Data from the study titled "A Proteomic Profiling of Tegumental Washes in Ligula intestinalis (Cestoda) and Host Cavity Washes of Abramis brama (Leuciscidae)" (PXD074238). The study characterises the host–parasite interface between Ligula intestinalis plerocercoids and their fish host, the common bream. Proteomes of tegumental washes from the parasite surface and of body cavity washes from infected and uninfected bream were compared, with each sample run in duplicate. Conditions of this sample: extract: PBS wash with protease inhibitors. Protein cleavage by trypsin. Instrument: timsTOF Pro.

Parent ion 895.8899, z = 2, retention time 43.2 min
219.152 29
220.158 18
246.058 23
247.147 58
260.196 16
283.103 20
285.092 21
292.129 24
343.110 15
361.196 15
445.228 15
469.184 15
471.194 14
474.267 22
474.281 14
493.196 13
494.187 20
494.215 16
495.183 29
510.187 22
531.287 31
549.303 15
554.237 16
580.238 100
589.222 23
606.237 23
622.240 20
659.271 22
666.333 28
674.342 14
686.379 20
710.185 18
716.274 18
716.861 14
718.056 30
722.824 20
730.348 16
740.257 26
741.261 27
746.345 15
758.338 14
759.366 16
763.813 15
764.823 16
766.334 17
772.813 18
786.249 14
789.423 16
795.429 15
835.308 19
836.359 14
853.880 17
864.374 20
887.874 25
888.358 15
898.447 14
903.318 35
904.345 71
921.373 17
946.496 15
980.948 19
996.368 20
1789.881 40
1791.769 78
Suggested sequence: FVINGEDIYC(+57.02)SDC(+57.02)AK
ID confidence: 99%
Close rivals: none
Modifications: carbamidomethylation on C10 and carbamidomethylation on C13; Chemical formula: C76H115N19O27S2; Error: +0.1 ppm; Cleavages seen: 8 of 14; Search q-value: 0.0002; Measured neutral mass: 1789.765 Da
Peaks accounted for:
580.24 y5+
247.15 b2+
903.32 y7+
531.29 b5+
219.15 a2+
740.26 y6+
474.27 b4+
659.27 y11++
622.24 y10-NH3++
716.27 y12++
772.81 y13++
763.81 y13-H2O++
758.34 b7-NH3+
493.20 y4+